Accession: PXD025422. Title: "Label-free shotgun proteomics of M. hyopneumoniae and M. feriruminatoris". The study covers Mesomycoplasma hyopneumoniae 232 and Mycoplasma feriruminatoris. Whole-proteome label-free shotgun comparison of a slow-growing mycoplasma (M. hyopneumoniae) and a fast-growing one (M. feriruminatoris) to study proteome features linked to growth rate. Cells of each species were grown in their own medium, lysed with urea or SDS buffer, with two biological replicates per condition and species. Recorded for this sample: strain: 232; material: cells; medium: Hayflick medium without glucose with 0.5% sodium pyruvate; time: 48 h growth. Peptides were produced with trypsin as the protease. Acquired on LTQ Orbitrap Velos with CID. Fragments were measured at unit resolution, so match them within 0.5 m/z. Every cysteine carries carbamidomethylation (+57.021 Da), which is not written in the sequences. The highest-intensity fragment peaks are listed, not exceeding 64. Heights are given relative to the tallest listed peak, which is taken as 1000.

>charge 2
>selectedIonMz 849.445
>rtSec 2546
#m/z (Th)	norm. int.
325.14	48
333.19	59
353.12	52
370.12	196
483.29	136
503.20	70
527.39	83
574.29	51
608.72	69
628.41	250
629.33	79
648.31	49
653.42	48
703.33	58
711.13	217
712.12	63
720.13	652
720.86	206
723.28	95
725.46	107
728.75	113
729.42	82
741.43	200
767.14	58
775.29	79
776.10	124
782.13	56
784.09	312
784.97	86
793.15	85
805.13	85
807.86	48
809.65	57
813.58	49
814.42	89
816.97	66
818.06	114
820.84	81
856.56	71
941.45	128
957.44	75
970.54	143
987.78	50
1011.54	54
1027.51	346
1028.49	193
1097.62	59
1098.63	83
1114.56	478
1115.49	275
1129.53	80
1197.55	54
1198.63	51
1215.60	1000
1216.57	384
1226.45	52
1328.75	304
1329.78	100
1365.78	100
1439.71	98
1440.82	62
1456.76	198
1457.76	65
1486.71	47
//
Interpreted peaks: y12 1215.60, y14-H2O++ 720.13, y11 1114.56, y12 iso1 1216.57, y10 1027.51, y15-H2O++ 784.09, y13 1328.75, y11 iso1 1115.49, y6 628.41, y7 741.43, y14 1456.76, b3 370.12, y10 iso1 1028.49, y9 970.54, b4 483.29, y14++ 728.75, y13 iso1 1329.78, b13 1365.78, y14-NH3 1439.71, a8 814.42, y15++ 793.15, y5 527.39, y6 iso1 629.33, b9 957.44, y8 856.56, y14 iso1 1457.76, y14-NH3 iso1 1440.82, y11-NH3 1097.62, y3 333.19, y12-H2O 1197.55, b3-NH3 353.12, b6-H2O 653.42
Plausible peptides:
- IQQITSGNDITGHSVK | 0.99
PTMs: none | Molecular formula: C71H120N22O26 | Calculated monoisotopic mass: 1696.8744 Da | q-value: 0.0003 | Protein match: Protein RecA (recA, Q602A9) | Organism: Mesomycoplasma hyopneumoniae | Precursor neutral mass: 1696.875 Da | Stretches of unproven order: G12-H13, S14-K16